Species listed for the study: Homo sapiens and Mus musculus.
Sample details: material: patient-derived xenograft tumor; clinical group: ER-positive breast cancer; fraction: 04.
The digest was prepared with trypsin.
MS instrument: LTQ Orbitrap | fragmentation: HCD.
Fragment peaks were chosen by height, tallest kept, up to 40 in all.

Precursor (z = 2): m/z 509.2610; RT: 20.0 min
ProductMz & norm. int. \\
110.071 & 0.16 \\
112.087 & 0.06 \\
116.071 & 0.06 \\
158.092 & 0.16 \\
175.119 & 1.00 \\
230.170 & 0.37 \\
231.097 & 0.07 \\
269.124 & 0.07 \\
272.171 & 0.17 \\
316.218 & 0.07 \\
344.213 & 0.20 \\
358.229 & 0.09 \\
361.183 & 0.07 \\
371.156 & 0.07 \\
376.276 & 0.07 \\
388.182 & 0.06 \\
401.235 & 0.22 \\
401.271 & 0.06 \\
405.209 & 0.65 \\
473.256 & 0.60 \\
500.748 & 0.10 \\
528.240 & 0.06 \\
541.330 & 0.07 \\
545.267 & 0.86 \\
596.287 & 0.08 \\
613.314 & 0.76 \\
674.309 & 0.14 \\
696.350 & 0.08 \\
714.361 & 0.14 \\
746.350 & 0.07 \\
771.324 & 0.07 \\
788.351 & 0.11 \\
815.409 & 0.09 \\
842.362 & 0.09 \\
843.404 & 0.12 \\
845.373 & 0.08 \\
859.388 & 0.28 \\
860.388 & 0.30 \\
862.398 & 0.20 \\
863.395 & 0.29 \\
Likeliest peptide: (+229.16)-NGPDTER
ID confidence: 98%
Mass error: -1.5 ppm | Matched intensity: 54% | Bond coverage: 5 of 6 | Neutral mass: 1016.507 Da | Residues whose order the peaks leave open: P3-D4
Peak labels: y1 175.119, y3 405.209, y6 674.309, b1 344.213, b2 401.235, b4 613.314, b5 714.361, b6 843.404, y1-NH3 158.092, y3-NH3 388.182, b4-NH3 596.287, b5-H2O 696.350, a1 316.218, a6 815.409, parent-NH3++ 500.748, internal TE 231.097, internal GPDT 371.156, imm. R-NH3 112.087, whole tag 230.170